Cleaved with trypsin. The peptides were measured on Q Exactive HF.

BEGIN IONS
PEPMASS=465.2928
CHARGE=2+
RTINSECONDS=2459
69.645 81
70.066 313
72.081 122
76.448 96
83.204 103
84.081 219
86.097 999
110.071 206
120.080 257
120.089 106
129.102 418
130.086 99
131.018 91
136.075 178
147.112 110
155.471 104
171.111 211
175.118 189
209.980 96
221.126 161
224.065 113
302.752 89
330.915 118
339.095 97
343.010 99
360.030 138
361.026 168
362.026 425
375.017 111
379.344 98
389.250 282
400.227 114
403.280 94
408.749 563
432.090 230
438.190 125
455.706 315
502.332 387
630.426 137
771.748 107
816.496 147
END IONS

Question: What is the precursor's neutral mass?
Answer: 928.571 Da, the result of (m/z minus 1.00728) times 2.

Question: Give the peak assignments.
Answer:
imm K-NH3: 84.081
imm L/I: 86.097
b2: 171.111
y1: 175.118
y3: 389.250
y7 2+: 408.749
y4: 502.332
y5: 630.426
y7: 816.496

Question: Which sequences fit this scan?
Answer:
1) IGEKITLR (99%)

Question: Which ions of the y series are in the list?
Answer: y1, y3, y4, y5 and y7.

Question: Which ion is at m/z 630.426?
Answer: That peak, m/z 630.426, is y5: the last 5 residues (KITLR), charge 1+.